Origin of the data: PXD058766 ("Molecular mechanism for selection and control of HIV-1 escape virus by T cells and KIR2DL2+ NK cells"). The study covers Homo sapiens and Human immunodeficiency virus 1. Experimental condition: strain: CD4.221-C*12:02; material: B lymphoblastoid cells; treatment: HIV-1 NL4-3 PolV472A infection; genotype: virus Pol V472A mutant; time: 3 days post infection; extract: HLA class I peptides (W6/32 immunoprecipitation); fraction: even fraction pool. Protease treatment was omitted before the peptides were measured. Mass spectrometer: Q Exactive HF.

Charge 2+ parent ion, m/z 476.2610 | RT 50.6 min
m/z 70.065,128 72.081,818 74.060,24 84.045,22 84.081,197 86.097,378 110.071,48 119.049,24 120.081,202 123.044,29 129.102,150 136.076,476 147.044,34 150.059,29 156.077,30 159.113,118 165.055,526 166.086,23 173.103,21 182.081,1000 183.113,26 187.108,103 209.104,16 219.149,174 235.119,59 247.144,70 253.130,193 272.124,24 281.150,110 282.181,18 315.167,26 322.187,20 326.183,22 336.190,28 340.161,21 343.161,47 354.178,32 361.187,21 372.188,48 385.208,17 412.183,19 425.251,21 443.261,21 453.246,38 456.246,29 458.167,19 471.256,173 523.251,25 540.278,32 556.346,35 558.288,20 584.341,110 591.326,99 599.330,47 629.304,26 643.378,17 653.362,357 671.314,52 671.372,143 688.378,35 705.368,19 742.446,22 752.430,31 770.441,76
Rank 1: KAGDVISVY (almost certain, 99%)
PTMs: none
Theoretical neutral mass: 950.5073 Da
Precursor mass error: +0.2 ppm
Share of listed intensity explained: 65%
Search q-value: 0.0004
Taxon: Homo sapiens
Order taken from the database: K1-D4
What each peak is: 182.08 [y1], 281.15 [y2], 372.19 [b4], 471.26 [b5], 584.34 [b6], 671.37 [b7], 336.19 [b7++], 770.44 [b8], 183.11 [b2-NH3], 354.18 [b4-H2O], 453.25 [b5-H2O], 653.36 [b7-H2O], 752.43 [b8-H2O], 443.26 [a5], 556.35 [a6], 643.38 [a7], 742.45 [a8], 159.11 [internal SV-CO], 187.11 [internal SV], 272.12 [internal GDV], 343.16 [internal AGDV], 385.21 [internal GDVI], 72.08 [immonium V], 84.08 [immonium K-NH3], 86.10 [immonium L/I], 136.08 [immonium Y]